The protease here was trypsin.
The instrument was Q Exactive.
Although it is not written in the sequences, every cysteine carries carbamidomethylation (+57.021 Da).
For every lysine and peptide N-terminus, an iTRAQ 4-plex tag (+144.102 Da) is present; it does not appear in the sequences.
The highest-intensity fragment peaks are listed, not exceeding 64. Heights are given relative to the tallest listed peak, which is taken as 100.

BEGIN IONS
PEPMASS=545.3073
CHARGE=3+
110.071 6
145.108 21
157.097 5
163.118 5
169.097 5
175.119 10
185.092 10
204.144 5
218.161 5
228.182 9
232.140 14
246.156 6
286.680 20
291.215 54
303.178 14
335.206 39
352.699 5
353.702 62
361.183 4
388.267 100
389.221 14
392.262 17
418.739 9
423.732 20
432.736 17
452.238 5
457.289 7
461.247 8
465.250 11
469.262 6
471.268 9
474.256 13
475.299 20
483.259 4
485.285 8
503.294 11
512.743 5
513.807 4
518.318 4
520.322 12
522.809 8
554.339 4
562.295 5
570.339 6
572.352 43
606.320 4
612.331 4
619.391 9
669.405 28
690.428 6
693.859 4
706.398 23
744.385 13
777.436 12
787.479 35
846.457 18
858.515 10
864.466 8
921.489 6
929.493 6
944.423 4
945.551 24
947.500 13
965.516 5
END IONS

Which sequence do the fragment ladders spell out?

Taking the precursor at m/z 545.3073 with its charge of 3+, we get a neutral mass of 1632.900 Da.

y ladder as read from the C-terminus, with water plus a proton (19.018) as the base:
y1 291.215: +272.197 = K(+144.10)
y2 388.267: +97.052 = P
y3 475.299: +87.032 = S
y4 572.352: +97.053 = P
y5 669.405: +97.053 = P
End of the y ladder to MH+: 964.50 = a gap that this step does not resolve

b series, N-terminal end first, starting from the mass of a proton (1.007):
b1 232.140: +231.133 = S with the terminal +144.10
b? 706.398: +474.258 = a gap that this step does not resolve
b? 777.436: +71.038 = A
b? 864.466: +87.030 = S
b? 965.516: +101.050 = T

Sequence with mass gaps: S(474.258 Da)ASTPPSPK.

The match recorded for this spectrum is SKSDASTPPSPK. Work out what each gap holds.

474.258: K(itraq4)SD, 474.256 by calculation
Calculated mass 1632.905 Da; observed 1632.900 Da.

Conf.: 0.99
Assigned peaks:
145.108  tag ion
157.097  int(PS-28)
185.092  int(PS)
204.144  a1
232.140  b1
286.680  y4(2+)
291.215  y1
335.206  y5(2+)
353.702  b4(2+)
388.267  y2
389.221  b5(2+)
423.732  b6-18(2+)
432.736  b6(2+)
457.289  y3-18
474.256  b7-18(2+)
475.299  y3
483.259  b7(2+)
554.339  y4-18
572.352  y4
669.405  y5
706.398  b4
777.436  b5
846.457  b6-18
864.466  b6
947.500  b7-18
965.516  b7